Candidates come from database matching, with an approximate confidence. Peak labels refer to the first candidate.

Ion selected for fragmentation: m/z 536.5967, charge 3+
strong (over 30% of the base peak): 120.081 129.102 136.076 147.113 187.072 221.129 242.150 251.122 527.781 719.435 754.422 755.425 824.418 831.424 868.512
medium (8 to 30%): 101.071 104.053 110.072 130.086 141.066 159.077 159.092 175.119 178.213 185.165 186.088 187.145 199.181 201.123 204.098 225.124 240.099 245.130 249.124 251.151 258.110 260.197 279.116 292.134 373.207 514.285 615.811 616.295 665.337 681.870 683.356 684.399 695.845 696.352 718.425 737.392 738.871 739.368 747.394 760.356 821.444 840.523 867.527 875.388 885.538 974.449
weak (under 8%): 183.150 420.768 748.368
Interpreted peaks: 147.113: y1 +K, 514.285: y4 +HVM, 760.356: y6 +MD, 875.388: y7 +D, 974.449: y8 +V, 615.811: y10^2+ +KQ, 665.337: y11^2+ +V, 738.871: y12^2+ +F, 279.116: b2 +MF, 616.295: b10^2+, 129.102: y1-18, 130.086: y1-17, 249.124: y4-17^2+, 245.130: b4-17^2+, 831.424: b7-17, 251.122: a2, 101.071: imm Q, 104.053: imm M, 110.072: imm H, 120.081: imm F, 739.368: y12^2+ isotope
Possible sequences: {"MFVKQVDMDHVMK": "99%"}
Formula: C70H114N18O19S3
Calculated mass: 1606.7670 Da
Matched intensity: 40%
Bonds covered: 9 of 12
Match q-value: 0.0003

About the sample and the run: Conditions of this sample: run type: standard; material: synthetic tryptic peptide pool. Instrument: Orbitrap Fusion ETD (fragmentation by HCD). Material: synthetic peptides.